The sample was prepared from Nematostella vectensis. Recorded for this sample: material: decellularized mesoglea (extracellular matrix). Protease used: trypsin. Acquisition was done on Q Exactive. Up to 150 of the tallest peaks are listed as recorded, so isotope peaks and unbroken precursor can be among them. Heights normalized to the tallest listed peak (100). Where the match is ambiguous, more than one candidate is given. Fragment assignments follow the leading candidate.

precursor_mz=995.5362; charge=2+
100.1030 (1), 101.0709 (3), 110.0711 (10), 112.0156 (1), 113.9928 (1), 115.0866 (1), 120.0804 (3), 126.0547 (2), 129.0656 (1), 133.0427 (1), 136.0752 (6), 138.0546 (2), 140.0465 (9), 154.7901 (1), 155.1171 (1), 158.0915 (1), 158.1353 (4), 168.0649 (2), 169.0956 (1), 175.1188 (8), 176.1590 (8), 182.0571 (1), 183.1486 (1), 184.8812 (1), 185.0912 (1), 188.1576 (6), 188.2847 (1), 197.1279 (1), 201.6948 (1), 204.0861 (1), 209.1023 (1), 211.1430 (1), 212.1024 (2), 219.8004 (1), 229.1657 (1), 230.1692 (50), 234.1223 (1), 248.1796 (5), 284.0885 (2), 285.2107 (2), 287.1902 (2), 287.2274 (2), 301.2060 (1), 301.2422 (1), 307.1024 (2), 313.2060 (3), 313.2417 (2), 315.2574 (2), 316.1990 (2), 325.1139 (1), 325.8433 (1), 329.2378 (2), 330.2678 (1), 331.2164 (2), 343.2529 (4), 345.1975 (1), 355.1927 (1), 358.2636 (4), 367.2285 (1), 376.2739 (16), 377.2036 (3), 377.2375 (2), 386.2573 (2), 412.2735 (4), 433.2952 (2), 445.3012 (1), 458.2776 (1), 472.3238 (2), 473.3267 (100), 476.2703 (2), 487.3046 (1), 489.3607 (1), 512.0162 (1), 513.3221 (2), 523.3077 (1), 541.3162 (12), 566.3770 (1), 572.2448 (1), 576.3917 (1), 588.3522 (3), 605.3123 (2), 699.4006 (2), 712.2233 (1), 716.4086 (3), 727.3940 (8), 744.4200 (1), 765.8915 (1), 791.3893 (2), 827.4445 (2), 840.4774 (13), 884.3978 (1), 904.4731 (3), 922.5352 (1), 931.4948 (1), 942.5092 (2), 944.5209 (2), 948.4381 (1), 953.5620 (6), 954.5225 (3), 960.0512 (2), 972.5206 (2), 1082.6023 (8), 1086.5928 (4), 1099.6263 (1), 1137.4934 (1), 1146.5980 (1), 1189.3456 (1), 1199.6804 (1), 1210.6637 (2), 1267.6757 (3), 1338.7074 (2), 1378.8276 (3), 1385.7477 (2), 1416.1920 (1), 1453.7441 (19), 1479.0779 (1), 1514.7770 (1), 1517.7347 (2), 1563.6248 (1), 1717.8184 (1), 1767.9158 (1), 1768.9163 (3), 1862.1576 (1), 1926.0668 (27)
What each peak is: 376.2739 y1 +K[TMT6plex]; 473.3267 y2 +P; 588.3522 y3 +D; 716.4086 y5 +GA; 1086.5928 y8 +LEQ; 1199.6804 y9 +L; 1385.7477 y10 +W; 1514.7770 y11 +E; 377.2036 b1 +[TMT6plex]-M[Oxidation]; 476.2703 b2 +V; 605.3123 b3 +E; 791.3893 b4 +W; 904.4731 b5 +L; 1146.5980 b7 +LE; 1517.7347 b11; 358.2636 y1-H2O; 827.4445 y6-NH3; 412.2735 b2-CH4SO; 541.3162 b3-CH4SO; 727.3940 b4-CH4SO; 840.4774 b5-CH4SO; 953.5620 b6-CH4SO; 1082.6023 b7-CH4SO; 1210.6637 b8-CH4SO; 1267.6757 b9-CH4SO; 1338.7074 b10-CH4SO; 1453.7441 b11-CH4SO; 101.0709 immonium Q; 230.1692 tag ion
Proposed sequence: [TMT6plex]-M[Oxidation]VEWLLEQGADPK[TMT6plex] (99%)
Formula: C84[13C]8H146N18[15N]2O26S
Monoisotopic mass: 1989.0647 Da
Precursor error: -3.4 ppm
Intensity explained: 57%
Bonds covered: 10 of 12
Stretches of unproven order: L6-E7, G9-A10